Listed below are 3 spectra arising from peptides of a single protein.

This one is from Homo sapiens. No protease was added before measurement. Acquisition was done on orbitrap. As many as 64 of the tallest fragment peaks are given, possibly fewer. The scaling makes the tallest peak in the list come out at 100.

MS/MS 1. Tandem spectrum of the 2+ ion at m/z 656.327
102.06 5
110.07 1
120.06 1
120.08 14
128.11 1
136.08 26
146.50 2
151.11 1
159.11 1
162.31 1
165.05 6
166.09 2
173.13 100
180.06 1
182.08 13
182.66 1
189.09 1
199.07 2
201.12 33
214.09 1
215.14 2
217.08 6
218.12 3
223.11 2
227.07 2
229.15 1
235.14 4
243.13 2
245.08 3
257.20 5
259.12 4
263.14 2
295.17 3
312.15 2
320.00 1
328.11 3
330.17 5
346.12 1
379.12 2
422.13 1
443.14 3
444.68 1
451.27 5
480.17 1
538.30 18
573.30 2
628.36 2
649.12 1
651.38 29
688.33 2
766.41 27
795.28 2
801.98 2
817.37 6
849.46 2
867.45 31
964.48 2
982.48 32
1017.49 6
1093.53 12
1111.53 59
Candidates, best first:
- SLEDTDLSRLY (0.99)
What each peak is:
102.06 5 imm(E)
110.07 1 ?
120.06 1 ?
120.08 14 ?
128.11 1 ?
136.08 26 imm(Y)
146.50 2 ?
151.11 1 ?
159.11 1 ?
162.31 1 ?
165.05 6 ?
166.09 2 ?
173.13 100 a2
180.06 1 ?
182.08 13 y1
182.66 1 ?
189.09 1 int(DT-CO)
199.07 2 int(DT-H2O)
201.12 33 b2
214.09 1 ?
215.14 2 int(LE-CO)
217.08 6 int(DT)
218.12 3 ?
223.11 2 ?
227.07 2 int(ED-H2O)
229.15 1 ?
235.14 4 ?
243.13 2 int(LE)
245.08 3 int(ED)
257.20 5 ?
259.12 4 ?
263.14 2 ?
295.17 3 y2
312.15 2 b3-H2O
320.00 1 ?
328.11 3 int(EDT-H2O)
330.17 5 b3
346.12 1 int(EDT)
379.12 2 ?
422.13 1 ?
443.14 3 ?
444.68 1 ?
451.27 5 y3
480.17 1 ?
538.30 18 y4
573.30 2 ?
628.36 2 ?
649.12 1 ?
651.38 29 y5
688.33 2 ?
766.41 27 y6
795.28 2 ?
801.98 2 ?
817.37 6 ?
849.46 2 ?
867.45 31 y7
964.48 2 y8-H2O
982.48 32 y8
1017.49 6 b9
1093.53 12 y9-H2O
1111.53 59 y9

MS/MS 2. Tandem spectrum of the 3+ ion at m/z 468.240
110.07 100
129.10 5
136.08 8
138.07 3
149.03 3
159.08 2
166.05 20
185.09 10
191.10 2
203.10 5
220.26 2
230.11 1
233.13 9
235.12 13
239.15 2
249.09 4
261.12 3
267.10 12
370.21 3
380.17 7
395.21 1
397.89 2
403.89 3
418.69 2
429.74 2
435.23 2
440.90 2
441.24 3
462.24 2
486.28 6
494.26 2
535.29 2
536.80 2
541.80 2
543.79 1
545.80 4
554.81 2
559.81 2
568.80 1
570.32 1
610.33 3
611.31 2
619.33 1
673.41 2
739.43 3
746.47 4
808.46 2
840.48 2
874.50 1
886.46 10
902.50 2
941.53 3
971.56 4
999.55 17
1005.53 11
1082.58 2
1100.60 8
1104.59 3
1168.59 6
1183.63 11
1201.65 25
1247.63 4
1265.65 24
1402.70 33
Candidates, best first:
- HPYGHRKFITM[Oxidation] (0.99)
What each peak is:
110.07 100 imm(H)
129.10 5 ?
136.08 8 imm(Y)
138.07 3 ?
149.03 3 ?
159.08 2 ?
166.05 20 y1
185.09 10 ?
191.10 2 ?
203.10 5 y2-CH4SO
220.26 2 ?
230.11 1 ?
233.13 9 int(PY-CO)
235.12 13 b2
239.15 2 ?
249.09 4 y2-H2O
261.12 3 int(PY)
267.10 12 y2
370.21 3 ?
380.17 7 b3-H2O
395.21 1 ?
397.89 2 ?
403.89 3 ?
418.69 2 ?
429.74 2 ?
435.23 2 ?
440.90 2 ?
441.24 3 ?
462.24 2 precursor-H2O(3+)
486.28 6 ?
494.26 2 y8-H2O(2+)
535.29 2 ?
536.80 2 ?
541.80 2 ?
543.79 1 ?
545.80 4 ?
554.81 2 ?
559.81 2 b9-H2O(2+)
568.80 1 b9(2+)
570.32 1 ?
610.33 3 b10-H2O(2+)
611.31 2 ?
619.33 1 b10(2+)
673.41 2 ?
739.43 3 ?
746.47 4 ?
808.46 2 ?
840.48 2 ?
874.50 1 ?
886.46 10 ?
902.50 2 ?
941.53 3 y8-CH4SO
971.56 4 ?
999.55 17 ?
1005.53 11 y8
1082.58 2 ?
1100.60 8 ?
1104.59 3 y9-CH4SO
1168.59 6 y9
1183.63 11 ?
1201.65 25 y10-CH4SO
1247.63 4 y10-H2O
1265.65 24 y10
1402.70 33 precursor

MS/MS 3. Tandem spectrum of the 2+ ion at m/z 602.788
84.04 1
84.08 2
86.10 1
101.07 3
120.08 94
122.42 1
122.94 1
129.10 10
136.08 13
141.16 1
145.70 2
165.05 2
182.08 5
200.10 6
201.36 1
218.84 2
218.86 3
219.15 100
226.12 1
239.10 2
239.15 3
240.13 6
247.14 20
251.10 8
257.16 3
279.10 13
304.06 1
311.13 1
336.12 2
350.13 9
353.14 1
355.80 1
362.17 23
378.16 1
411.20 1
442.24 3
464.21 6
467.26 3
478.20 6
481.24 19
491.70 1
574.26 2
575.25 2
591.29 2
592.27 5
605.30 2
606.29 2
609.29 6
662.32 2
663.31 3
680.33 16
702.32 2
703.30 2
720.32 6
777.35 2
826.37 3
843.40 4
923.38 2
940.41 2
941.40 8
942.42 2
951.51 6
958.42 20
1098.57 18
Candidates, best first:
- FVDYAQKNGY (0.99)
What each peak is:
84.04 1 imm(Q-NH3)
84.08 2 imm(K-NH3)
86.10 1 ?
101.07 3 imm(Q)
120.08 94 imm(F)
122.42 1 ?
122.94 1 ?
129.10 10 ?
136.08 13 imm(Y)
141.16 1 ?
145.70 2 ?
165.05 2 ?
182.08 5 y1
200.10 6 int(AQ)
201.36 1 ?
218.84 2 ?
218.86 3 ?
219.15 100 a2
226.12 1 ?
239.10 2 y2
239.15 3 ?
240.13 6 ?
247.14 20 b2
251.10 8 int(DY-CO)
257.16 3 int(QK)
279.10 13 int(DY)
304.06 1 ?
311.13 1 ?
336.12 2 y3-NH3
350.13 9 int(DYA)
353.14 1 y3
355.80 1 ?
362.17 23 b3
378.16 1 int(VDY)
411.20 1 ?
442.24 3 int(AQKN)
464.21 6 y4-NH3
467.26 3 ?
478.20 6 int(DYAQ)
481.24 19 y4
491.70 1 ?
574.26 2 ?
575.25 2 ?
591.29 2 ?
592.27 5 y5-NH3
605.30 2 ?
606.29 2 ?
609.29 6 y5
662.32 2 ?
663.31 3 y6-NH3
680.33 16 y6
702.32 2 ?
703.30 2 ?
720.32 6 ?
777.35 2 ?
826.37 3 y7-NH3
843.40 4 y7
923.38 2 ?
940.41 2 y8-H2O
941.40 8 y8-NH3
942.42 2 ?
951.51 6 ?
958.42 20 y8
1098.57 18 ?

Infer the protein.
Monoacylglycerol lipase ABHD2 (ABHD2, P08910).

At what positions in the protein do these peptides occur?
HPYGHRKFITM (93-103), FVDYAQKNGY (146-155), SLEDTDLSRLY (285-295).

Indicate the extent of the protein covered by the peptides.
Coverage by residue: 32 of 425 (8%).